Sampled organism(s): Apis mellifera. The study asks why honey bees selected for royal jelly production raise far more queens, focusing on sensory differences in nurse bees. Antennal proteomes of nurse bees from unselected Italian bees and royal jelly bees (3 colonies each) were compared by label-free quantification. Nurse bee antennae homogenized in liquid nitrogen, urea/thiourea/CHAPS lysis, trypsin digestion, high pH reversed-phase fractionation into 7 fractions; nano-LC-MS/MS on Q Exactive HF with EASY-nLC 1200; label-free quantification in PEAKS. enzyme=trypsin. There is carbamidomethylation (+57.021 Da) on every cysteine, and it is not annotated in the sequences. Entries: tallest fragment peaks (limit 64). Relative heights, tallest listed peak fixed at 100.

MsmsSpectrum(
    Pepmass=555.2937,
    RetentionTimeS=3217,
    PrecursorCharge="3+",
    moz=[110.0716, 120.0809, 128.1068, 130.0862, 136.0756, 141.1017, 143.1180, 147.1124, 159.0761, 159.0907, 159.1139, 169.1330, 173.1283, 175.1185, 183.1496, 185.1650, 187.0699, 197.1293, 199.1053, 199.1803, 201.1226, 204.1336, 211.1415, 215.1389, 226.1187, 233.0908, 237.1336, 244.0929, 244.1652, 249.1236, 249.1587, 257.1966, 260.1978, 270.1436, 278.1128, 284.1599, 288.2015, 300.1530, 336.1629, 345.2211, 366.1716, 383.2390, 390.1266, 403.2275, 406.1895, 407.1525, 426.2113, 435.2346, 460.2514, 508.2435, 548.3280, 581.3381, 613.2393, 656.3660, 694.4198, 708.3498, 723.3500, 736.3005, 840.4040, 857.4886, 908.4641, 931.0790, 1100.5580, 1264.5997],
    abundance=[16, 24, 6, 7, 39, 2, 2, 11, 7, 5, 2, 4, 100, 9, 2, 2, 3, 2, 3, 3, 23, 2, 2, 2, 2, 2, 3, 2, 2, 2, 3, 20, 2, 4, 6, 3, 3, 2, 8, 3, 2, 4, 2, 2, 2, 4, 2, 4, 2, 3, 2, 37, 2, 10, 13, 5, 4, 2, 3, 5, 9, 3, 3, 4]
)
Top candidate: SLSIYNEYLPTHVK
Confidence in the match: very high, 99%
Calculated monoisotopic mass: 1662.8617 Da
Error: -1.5 ppm
Share of listed intensity explained: 63%
Peak labels: 173.1283: a2+, 136.0756: imm Y, 581.3381: y5+, 201.1226: b2+, 110.0716: imm H, 694.4198: y6+, 147.1124: y1+, 336.1629: int. PTH, 130.0862: y1-NH3+, 278.1128: int. YN, 857.4886: y7+, 407.1525: int. YNE, 435.2346: int. PTHV, 270.1436: b3-H2O+, 1264.5997: b11-NH3+, 383.2390: y3+, 237.1336: int. HV, 199.1053: int. PT, 183.1496: int. LP-CO, 244.0929: int. NE, 211.1415: int. LP